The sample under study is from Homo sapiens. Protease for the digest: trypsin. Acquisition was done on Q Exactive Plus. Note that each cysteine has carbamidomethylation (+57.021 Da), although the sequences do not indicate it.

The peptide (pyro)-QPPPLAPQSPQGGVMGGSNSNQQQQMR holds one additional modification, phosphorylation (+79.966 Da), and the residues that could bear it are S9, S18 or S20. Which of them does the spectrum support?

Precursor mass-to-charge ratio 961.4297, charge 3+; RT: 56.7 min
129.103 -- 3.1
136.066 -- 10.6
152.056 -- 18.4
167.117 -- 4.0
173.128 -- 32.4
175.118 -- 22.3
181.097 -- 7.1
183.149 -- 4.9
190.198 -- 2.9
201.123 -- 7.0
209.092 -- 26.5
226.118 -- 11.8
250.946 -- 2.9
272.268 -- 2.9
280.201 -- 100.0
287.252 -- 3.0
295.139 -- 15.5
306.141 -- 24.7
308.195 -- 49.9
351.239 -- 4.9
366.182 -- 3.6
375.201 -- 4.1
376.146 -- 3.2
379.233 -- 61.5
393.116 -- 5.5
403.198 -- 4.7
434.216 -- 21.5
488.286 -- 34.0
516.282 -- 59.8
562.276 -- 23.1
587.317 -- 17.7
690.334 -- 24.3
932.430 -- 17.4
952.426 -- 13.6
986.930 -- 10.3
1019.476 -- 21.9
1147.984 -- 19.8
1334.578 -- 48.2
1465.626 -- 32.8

The evidence from y18^2 at 952.426, y12 at 1334.578 and y13 at 1465.626 fits S9 and not S18. The modification must be on S9, not on S20, to fit y8 at 1019.476, y12 at 1334.578 and y13 at 1465.626. The peptide is (pyro)-QPPPLAPQS(ph)PQGGVMGGSNSNQQQQMR, with the modification on S9.

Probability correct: 99%
Fragment assignments:
- y1, 175.118
- y3, 434.216
- y4, 562.276
- y5, 690.334
- y7, 932.430
- y8, 1019.476
- y12, 1334.578
- y13, 1465.626
- y18^2, 952.426
- b2, 209.092
- b3, 306.141
- b4, 403.198
- b5, 516.282
- b6, 587.317
- y19-98^2, 986.930
- a2, 181.097
- a4, 375.201
- a5, 488.286
- internal-PQ, 226.118
- internal-PPL, 308.195
- internal-PPLA, 379.233
- internal-PQS(ph), 393.116